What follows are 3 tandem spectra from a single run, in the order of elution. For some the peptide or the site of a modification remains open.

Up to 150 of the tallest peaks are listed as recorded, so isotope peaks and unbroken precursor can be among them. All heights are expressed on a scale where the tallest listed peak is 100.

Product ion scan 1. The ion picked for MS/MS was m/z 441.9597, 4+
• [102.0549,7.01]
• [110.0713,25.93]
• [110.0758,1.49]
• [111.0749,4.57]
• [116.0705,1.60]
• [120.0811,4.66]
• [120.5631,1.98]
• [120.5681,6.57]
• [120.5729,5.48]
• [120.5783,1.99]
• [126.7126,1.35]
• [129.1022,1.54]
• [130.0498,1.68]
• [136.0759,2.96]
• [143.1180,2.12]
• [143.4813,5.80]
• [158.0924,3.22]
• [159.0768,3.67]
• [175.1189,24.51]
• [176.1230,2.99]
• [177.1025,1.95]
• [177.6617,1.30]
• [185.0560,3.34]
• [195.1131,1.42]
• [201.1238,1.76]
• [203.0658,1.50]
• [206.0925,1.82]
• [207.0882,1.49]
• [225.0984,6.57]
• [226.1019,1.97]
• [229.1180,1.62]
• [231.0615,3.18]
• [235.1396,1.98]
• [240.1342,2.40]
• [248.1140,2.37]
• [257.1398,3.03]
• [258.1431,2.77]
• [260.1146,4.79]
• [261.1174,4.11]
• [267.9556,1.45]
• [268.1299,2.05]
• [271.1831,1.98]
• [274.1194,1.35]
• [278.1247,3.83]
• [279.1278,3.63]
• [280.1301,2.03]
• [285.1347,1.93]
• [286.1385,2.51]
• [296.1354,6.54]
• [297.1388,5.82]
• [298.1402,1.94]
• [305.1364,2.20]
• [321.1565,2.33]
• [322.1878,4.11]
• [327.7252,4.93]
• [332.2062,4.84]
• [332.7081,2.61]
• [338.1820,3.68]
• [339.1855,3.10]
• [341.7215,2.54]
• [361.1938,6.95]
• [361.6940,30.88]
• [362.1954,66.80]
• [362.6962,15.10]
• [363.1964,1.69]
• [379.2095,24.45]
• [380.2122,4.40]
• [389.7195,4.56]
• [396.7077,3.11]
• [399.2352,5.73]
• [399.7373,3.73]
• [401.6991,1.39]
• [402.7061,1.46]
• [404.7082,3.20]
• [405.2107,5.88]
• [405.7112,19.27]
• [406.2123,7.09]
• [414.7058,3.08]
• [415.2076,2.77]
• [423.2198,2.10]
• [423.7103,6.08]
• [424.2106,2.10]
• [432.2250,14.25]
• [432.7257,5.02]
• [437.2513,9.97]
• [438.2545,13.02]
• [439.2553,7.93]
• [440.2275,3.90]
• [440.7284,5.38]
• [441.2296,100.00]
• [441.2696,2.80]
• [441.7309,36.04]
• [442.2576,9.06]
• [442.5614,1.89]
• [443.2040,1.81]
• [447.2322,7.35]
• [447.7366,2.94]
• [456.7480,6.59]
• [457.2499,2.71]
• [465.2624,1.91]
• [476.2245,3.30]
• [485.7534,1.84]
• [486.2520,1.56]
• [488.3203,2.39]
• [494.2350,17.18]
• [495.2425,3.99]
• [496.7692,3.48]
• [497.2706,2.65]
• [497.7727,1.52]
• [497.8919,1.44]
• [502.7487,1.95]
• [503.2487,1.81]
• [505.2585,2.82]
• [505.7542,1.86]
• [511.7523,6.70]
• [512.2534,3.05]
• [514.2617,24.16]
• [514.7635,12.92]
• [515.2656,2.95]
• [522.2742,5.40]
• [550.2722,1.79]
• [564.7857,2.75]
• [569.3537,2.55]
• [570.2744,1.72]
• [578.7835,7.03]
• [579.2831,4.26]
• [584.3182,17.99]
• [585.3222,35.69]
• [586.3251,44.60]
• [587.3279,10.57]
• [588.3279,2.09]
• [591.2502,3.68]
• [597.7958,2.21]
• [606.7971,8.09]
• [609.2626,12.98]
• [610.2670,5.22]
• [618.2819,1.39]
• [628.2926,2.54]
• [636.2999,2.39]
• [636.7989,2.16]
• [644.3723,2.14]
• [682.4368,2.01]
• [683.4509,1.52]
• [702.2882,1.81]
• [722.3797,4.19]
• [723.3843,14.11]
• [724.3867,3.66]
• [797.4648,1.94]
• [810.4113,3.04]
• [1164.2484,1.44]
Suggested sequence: K[+57.0215]RQVLDDDEDDGFR, probability 0.40; [+57.0215]-KRQVLDDDEDDGFR, probability 0.15
Identified fragments, assuming the first: imm. E at 102.0549 | imm. F at 120.0811 | y1-NH3 at 158.0924 | y1 at 175.1189 | y1 M+1 at 176.1230 | y5++ at 305.1364 | y2 at 322.1878 | b5++ at 341.7215 | y3 at 379.2095 | y3 M+1 at 380.2122 | b6++ at 399.2352 | b6++ M+1 at 399.7373 | b7++ at 456.7480 | b7++ M+1 at 457.2499 | y4-H2O at 476.2245 | y4 at 494.2350 | y4 M+1 at 495.2425 | b8-H2O++ at 505.2585 | b8++ at 514.2617 | b8++ M+1 at 514.7635 | b8++ M+2 at 515.2656 | b4 at 569.3537 | b9-NH3++ at 570.2744 | b9++ at 578.7835 | b9++ M+1 at 579.2831 | y5-H2O at 591.2502 | y5 at 609.2626 | y5 M+1 at 610.2670 | b10++ at 636.2999 | b10++ M+1 at 636.7989 | b5 at 682.4368 | b6 at 797.4648

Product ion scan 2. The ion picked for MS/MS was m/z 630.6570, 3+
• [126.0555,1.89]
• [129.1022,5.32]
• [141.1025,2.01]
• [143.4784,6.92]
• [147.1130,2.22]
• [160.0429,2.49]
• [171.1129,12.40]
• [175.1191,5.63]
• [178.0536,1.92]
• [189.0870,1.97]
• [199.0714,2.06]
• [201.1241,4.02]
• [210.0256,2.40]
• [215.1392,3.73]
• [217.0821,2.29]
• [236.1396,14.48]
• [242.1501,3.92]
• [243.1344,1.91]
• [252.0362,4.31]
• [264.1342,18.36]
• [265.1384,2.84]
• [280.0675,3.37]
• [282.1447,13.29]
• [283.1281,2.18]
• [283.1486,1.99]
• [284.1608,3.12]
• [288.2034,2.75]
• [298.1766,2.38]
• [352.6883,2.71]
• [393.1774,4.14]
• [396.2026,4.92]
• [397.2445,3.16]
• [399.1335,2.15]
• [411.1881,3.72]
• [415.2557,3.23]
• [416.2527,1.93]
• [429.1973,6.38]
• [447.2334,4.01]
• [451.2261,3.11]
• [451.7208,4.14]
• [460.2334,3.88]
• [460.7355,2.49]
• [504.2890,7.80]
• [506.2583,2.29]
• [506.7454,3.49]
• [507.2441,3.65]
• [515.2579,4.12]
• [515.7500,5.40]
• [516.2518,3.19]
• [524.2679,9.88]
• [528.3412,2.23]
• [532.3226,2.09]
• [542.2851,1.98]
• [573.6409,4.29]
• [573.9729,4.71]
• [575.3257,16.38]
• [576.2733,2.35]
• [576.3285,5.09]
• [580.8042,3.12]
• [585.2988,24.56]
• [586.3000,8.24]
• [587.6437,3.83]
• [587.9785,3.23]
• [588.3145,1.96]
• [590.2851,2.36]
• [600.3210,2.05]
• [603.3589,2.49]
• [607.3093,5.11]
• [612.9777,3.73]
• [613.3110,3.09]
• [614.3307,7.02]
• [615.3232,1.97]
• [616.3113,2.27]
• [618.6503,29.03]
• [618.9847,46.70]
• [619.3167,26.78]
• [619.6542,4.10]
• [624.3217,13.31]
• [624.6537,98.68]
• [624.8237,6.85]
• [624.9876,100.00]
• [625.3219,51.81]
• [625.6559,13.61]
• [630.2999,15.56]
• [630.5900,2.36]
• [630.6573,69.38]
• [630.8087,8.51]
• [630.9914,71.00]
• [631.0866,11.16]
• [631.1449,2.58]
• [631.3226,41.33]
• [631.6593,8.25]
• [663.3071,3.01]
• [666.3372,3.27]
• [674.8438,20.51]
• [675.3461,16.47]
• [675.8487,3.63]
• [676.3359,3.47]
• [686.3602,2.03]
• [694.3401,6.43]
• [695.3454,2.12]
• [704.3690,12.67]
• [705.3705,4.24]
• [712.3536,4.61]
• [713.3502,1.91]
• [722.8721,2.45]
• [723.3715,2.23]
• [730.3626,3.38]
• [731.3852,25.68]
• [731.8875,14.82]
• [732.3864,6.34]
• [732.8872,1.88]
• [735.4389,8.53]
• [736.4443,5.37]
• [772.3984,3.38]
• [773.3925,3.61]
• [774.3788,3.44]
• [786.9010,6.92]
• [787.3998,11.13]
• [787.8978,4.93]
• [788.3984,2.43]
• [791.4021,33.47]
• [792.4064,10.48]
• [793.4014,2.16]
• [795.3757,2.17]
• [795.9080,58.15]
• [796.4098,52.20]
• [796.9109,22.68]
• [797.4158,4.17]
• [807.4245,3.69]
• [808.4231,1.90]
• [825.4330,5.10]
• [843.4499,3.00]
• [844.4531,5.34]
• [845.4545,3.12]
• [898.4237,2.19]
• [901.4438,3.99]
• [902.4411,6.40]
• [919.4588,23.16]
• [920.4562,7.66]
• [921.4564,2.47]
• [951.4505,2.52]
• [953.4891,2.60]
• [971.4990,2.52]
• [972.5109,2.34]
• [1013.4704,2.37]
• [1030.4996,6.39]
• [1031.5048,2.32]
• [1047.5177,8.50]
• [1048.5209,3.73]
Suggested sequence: [+42.0106]-EKELTSLQQSEASNRK, probability 0.90
Mods: acetylation on the N-terminus; Precursor error: +0.1 ppm; Share of listed intensity explained: 72%; Taxon: Caenorhabditis elegans
Identified fragments: y1-H2O at 129.1022 | y1 at 147.1130 | internal TS at 189.0870 | internal SE-H2O at 199.0714 | internal SL at 201.1241 | internal LT at 215.1392 | internal SE at 217.0821 | internal LQ at 242.1501 | internal EL at 243.1344 | b2-H2O at 282.1447 | b2-NH3 at 283.1281 | b2-H2O M+1 at 283.1486 | y6++ at 352.6883 | y7++ at 396.2026 | b3-H2O at 411.1881 | internal LTSL at 415.2557 | b3 at 429.1973 | y8-H2O++ at 451.2261 | y8-NH3++ at 451.7208 | y8++ at 460.2334 | y8++ M+1 at 460.7355 | y4 at 504.2890 | y9-H2O++ at 515.2579 | y9-NH3++ at 515.7500 | y9-NH3++ M+1 at 516.2518 | y9++ at 524.2679 | b4 at 542.2851 | y15+++ at 573.6409 | y15+++ M+1 at 573.9729 | y5 at 575.3257 | y5 M+1 at 576.3285 | y10++ at 580.8042 | y11++ at 624.3217 | p-H2O+++ at 624.6537 | y11++ M+1 at 624.8237 | p-H2O+++ M+1 at 624.9876 | p-H2O+++ M+2 at 625.3219 | p-H2O+++ M+3 at 625.6559 | p+++ at 630.6573 | p+++ M+1 at 630.9914 | p+++ M+2 at 631.3226 | p+++ M+3 at 631.6593 | y12-NH3++ at 666.3372 | y12++ at 674.8438 | y12++ M+1 at 675.3461 | y12++ M+2 at 675.8487 | y6-H2O at 686.3602 | y6 at 704.3690 | y6 M+1 at 705.3705 | b6-H2O at 712.3536 | y13-NH3++ at 722.8721 | y13-NH3++ M+1 at 723.3715 | b6 at 730.3626 | y13++ at 731.3852 | y13++ M+1 at 731.8875 | y13++ M+2 at 732.3864 | y13++ M+3 at 732.8872 | y7-H2O at 773.3925 | y7-NH3 at 774.3788 | y14-H2O++ at 786.9010 | y14-NH3++ at 787.3998 | y14-NH3++ M+1 at 787.8978 | y14-NH3++ M+2 at 788.3984 | y7 at 791.4021 | y7 M+1 at 792.4064 | y14++ at 795.9080 | y14++ M+1 at 796.4098 | y14++ M+2 at 796.9109 | y14++ M+3 at 797.4158 | b7-H2O at 825.4330 | b7 at 843.4499 | y8-H2O at 901.4438 | y8-NH3 at 902.4411 | y8 at 919.4588 | y8 M+1 at 920.4562 | y8 M+2 at 921.4564 | b8-H2O at 953.4891 | b8 at 971.4990 | b8 M+1 at 972.5109 | y9-NH3 at 1030.4996 | y9-NH3 M+1 at 1031.5048 | y9 at 1047.5177 | y9 M+1 at 1048.5209

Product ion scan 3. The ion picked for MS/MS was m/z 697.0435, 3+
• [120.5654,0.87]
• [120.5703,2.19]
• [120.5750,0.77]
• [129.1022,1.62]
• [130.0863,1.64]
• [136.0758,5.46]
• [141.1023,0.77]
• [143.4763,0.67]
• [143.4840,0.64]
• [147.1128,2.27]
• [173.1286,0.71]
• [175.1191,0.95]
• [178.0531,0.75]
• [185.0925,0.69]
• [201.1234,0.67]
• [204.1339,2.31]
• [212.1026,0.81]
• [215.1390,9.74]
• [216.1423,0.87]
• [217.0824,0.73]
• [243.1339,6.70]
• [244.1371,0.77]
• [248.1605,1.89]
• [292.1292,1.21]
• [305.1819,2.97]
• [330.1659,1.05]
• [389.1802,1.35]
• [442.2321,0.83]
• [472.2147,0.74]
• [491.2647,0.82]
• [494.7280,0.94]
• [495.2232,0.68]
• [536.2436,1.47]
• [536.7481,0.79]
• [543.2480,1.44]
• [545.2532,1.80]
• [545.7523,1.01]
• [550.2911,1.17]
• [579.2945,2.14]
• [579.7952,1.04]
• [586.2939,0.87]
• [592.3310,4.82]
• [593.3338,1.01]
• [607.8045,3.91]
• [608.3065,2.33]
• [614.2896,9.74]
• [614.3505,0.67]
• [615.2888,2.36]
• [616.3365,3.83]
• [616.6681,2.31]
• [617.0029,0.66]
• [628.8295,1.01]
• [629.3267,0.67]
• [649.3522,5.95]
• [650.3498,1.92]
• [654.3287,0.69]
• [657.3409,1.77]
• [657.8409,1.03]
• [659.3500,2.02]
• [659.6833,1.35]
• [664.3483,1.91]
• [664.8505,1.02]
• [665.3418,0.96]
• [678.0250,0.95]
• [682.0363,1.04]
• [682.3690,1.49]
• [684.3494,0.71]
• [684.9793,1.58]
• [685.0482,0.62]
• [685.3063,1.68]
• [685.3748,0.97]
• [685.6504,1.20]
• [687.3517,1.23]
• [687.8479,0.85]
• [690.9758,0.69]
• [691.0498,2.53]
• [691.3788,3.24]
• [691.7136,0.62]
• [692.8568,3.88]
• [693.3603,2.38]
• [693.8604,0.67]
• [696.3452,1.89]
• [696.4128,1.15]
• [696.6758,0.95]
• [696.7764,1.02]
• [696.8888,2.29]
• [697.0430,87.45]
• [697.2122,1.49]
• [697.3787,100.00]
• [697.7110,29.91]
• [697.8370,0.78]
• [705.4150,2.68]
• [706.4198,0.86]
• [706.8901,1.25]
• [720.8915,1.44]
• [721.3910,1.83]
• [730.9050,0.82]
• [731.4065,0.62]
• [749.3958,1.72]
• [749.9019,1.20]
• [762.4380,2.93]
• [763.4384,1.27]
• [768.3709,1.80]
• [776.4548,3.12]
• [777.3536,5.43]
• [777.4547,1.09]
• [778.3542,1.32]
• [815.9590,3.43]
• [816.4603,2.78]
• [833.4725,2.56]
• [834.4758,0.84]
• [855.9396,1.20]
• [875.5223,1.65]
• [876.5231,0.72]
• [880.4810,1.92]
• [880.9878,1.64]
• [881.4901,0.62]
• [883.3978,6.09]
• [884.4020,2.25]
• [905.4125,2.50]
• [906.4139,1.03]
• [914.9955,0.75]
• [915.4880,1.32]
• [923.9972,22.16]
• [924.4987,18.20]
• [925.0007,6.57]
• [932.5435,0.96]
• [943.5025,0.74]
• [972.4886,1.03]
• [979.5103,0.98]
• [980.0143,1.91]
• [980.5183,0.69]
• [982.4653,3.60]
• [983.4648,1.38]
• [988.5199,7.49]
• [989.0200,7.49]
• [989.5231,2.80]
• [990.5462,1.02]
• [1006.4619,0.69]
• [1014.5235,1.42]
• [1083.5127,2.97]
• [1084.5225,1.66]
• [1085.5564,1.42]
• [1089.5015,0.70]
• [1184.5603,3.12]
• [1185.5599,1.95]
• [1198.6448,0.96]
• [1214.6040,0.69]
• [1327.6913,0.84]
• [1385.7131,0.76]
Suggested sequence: IESEGLRK[+57.0215]EDVAIGSSITK, probability 0.50; IESEGLRKE[+57.0215]DVAIGSSITK, probability 0.20
Identified fragments, assuming the first: y1-H2O at 129.1022 | y1-NH3 at 130.0863 | y1 at 147.1128 | internal SI-CO at 173.1286 | internal SI at 201.1234 | a2 at 215.1390 | a2 M+1 at 216.1423 | internal ES at 217.0824 | b2 at 243.1339 | b2 M+1 at 244.1371 | y2 at 248.1605 | b3 at 330.1659 | b9++ at 550.2911 | internal RK[+57.0215]ED at 586.2939 | y6 at 592.3310 | y6 M+1 at 593.3338 | b10++ at 607.8045 | b10++ M+1 at 608.3065 | y17+++ at 616.3365 | y17+++ M+1 at 616.6681 | y17+++ M+2 at 617.0029 | b11++ at 657.3409 | b11++ M+1 at 657.8409 | y18+++ at 659.3500 | y18+++ M+1 at 659.6833 | b12-NH3++ at 684.3494 | b12++ at 692.8568 | b12++ M+1 at 693.3603 | b12++ M+2 at 693.8604 | p+++ at 697.0430 | p+++ M+1 at 697.3787 | p+++ M+2 at 697.7110 | y7 at 705.4150 | y7 M+1 at 706.4198 | y13++ at 730.9050 | y13++ M+1 at 731.4065 | b13++ at 749.3958 | b13++ M+1 at 749.9019 | y8 at 776.4548 | y8 M+1 at 777.4547 | y15++ at 815.9590 | y15++ M+1 at 816.4603 | b16-H2O++ at 855.9396 | y9 at 875.5223 | y9 M+1 at 876.5231 | y16++ at 880.4810 | y16++ M+1 at 880.9878 | y16++ M+2 at 881.4901 | y17-H2O++ at 914.9955 | y17-NH3++ at 915.4880 | y17++ at 923.9972 | y17++ M+1 at 924.4987 | y17++ M+2 at 925.0007 | y18-H2O++ at 979.5103 | y18-NH3++ at 980.0143 | y18-NH3++ M+1 at 980.5183 | y18++ at 988.5199 | y18++ M+1 at 989.0200 | y18++ M+2 at 989.5231 | y10 at 990.5462 | b10 at 1214.6040

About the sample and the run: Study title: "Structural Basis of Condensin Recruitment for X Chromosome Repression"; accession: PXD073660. Sample: Caenorhabditis elegans. The study asks how the C. elegans dosage compensation condensin IDC is recruited to the X chromosomes and identifies SDC-3 as an adaptor binding the DPY-27 elbow. Purified recombinant condensin IDC subcomplexes and SDC-3 fragments were cross-linked with BS3 and analysed by cross-linking mass spectrometry to support cryo-EM structural modelling. Recombinant proteins cross-linked with 0.5 mM BS3, cross-linked bands excised from SDS-PAGE, in-gel trypsin digest; Vanquish Neo with 50 cm µPAC Neo column, 60 min gradient; Orbitrap Ascend DDA, stepped HCD. Recorded for this sample: treatment: BS3 cross-linking; dose: 0.5 mM BS3; extract: in-gel trypsin digest of cross-linked bands. The peptides come from proteins digested with trypsin. Analysis was carried out on Orbitrap Ascend.